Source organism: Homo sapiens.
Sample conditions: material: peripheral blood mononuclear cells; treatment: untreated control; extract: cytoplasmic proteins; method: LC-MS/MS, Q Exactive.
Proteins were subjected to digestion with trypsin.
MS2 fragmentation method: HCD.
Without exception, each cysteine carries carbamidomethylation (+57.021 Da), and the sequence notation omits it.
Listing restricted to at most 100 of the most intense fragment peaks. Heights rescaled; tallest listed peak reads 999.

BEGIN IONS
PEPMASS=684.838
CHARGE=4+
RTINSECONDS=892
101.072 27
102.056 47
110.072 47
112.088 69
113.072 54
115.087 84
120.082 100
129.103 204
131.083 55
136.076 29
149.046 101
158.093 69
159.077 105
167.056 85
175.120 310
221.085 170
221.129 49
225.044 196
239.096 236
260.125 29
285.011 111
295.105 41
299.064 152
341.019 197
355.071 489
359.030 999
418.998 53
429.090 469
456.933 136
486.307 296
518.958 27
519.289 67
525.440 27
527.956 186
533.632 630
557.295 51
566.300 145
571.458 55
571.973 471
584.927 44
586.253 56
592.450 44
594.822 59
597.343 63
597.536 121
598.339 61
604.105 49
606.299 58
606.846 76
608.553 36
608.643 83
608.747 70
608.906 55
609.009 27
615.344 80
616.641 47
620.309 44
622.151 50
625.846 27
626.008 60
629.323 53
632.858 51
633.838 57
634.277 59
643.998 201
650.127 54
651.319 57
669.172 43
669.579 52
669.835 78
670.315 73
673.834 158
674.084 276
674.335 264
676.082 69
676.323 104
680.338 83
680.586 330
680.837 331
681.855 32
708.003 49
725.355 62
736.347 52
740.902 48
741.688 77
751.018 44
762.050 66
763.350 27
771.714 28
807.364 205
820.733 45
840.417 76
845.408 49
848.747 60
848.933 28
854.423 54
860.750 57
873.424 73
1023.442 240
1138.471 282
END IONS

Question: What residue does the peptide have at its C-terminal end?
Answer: Residue: arginine (R).

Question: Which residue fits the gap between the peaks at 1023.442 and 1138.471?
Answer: The residue mass of aspartate (D) is 115.027, which matches the gap of 115.029.

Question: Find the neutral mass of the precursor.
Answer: With 1.00728 as the proton mass, (m/z − 1.00728) × 4 = 2735.323 Da.

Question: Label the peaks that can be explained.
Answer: imm(Q) (101.072) | imm(E) (102.056) | imm(R-NH3) (112.088) | imm(F) (120.082) | a2 (131.083) | y1-NH3 (158.093) | b2 (159.077) | y1 (175.120) | b3 (260.125) | y11 3+ (456.933) | y4 (486.307) | y13 3+ (533.632) | y14 3+ (571.973) | y5-H2O (597.343) | y10-NH3 2+ (598.339) | y10 2+ (606.846) | y5 (615.344) | y16 3+ (643.998) | b6-H2O (674.335) | prec-H2O 4+ (680.338) | prec-NH3 4+ (680.586) | prec-NH3 4+ iso1 (680.837) | b18 3+ (708.003) | y18 3+ (725.355) | y12-NH3 2+ (740.902) | b19 3+ (751.018) | b7 (807.364) | b9 (1023.442) | b10 (1138.471)

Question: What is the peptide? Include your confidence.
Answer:
  TGTFREDTDDTERNKAQREPLTR - 99%

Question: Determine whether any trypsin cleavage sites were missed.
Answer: 4 missed: after R5, R13, K15 and R18.

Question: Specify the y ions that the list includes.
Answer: y1, y4, y5, y10, y11, y13, y14, y16 and y18.

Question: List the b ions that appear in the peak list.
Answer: b2, b3, b7, b9, b10, b18 and b19.